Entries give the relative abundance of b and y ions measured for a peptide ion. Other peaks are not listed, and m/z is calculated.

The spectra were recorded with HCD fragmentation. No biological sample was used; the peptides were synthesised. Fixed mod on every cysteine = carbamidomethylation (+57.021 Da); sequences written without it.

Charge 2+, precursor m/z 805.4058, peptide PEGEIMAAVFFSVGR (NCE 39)
175.119 25 y1
227.103 80 b2
232.140 11 y2
284.124 54 b3
331.209 7 y3
413.167 97 b4
418.241 15 y4
477.264 2 y9^2
526.251 18 b5
565.309 17 y5
657.291 2 b6
712.378 33 y6
799.365 2 b8
811.446 29 y7
882.483 46 y8
953.520 72 y9
1084.561 100 y10
1197.645 39 y11
1326.688 7 y12
1383.709 41 y13
1512.752 11 y14

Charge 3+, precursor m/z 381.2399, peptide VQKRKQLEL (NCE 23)
132.102 25 y1
228.134 6 b2
261.145 1 y2
384.746 4 b6^2
393.745 2 y6^2
441.288 15 b7^2
457.793 25 y7^2
505.809 100 b8^2
521.822 42 y8^2

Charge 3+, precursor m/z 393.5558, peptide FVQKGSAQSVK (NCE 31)
147.113 44 y1
246.181 11 y2
247.144 14 b2
333.213 24 y3
375.203 2 b3
402.732 24 y8^2
461.272 11 y4
466.762 8 y9^2
516.296 25 y10^2
532.309 20 y5
619.341 12 y6
676.362 100 y7
718.388 1 b7
804.457 46 y8
932.516 1 y9

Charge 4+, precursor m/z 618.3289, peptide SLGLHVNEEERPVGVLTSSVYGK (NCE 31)
147.113 5 y1
201.123 33 b2
204.134 2 y2
258.145 6 b3
371.229 7 b4
425.725 6 b8^2
454.930 61 y13^3
490.246 8 b9^2
505.779 38 y10^2
508.288 16 b5
554.767 6 b10^2
607.356 18 b6
681.344 2 b12^2
681.891 100 y13^2
700.695 3 y19^3
721.399 12 b7
746.412 9 y14^2
757.397 13 y21^3
810.933 3 y15^2
850.442 25 b8
932.476 4 y17^2
979.484 33 b9
982.010 1 y18^2
1010.552 46 y10
1108.527 34 b10

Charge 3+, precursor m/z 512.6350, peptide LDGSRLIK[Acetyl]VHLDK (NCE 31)
147.113 3 y1
229.118 7 b2
262.140 4 y2
375.224 6 y3
463.277 2 b8^2
512.283 6 y4
581.341 14 b10^2
611.351 4 y5
625.883 2 y10^2
642.357 2 b6
654.393 71 y11^2
695.396 4 b12^2
711.907 100 y12^2
755.441 2 b7
781.457 3 y6
925.547 2 b8
1024.615 2 b9